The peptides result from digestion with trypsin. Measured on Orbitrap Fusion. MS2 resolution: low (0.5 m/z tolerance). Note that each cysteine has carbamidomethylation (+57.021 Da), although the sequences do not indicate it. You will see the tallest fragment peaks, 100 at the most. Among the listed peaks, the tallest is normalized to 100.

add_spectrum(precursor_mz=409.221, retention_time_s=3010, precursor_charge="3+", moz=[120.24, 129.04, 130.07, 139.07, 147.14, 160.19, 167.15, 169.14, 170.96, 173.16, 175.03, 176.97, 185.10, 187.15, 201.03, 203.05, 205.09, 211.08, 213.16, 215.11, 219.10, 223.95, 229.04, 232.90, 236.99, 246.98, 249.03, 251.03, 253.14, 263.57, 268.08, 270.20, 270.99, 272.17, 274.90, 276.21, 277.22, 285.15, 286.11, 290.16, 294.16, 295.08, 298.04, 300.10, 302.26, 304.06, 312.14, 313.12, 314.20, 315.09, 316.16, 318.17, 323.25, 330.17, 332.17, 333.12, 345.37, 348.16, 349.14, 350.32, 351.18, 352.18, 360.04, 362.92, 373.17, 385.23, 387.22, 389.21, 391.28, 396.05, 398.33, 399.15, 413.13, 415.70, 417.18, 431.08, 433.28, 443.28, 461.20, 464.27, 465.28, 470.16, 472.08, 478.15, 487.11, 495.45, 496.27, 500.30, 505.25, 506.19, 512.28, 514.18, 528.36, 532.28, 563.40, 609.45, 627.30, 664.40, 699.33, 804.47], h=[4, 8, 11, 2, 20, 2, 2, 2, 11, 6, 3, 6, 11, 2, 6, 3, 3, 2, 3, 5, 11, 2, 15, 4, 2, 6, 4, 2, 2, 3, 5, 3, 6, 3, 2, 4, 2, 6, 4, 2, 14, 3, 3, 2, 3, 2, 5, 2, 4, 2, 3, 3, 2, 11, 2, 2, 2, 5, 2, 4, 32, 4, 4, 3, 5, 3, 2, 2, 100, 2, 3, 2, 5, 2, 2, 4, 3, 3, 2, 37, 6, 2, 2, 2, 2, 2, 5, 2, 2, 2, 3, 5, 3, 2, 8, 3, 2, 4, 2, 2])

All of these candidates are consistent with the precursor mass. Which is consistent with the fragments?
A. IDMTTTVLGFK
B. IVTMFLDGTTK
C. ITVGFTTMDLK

Answer: A, IDMTTTVLGFK. Matched b and y fragment ions: 12 for A, 7 for B and 6 for C.

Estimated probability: 0.99
Identified fragments:
* 129.04 = y1-H2O
* 130.07 = y1-NH3
* 147.14 = y1
* 229.04 = b2
* 294.16 = y2
* 351.18 = y3
* 352.18 = y3 isotope
* 360.04 = b3
* 461.20 = b4
* 464.27 = y4
* 465.28 = y4 isotope
* 563.40 = y5
* 664.40 = y6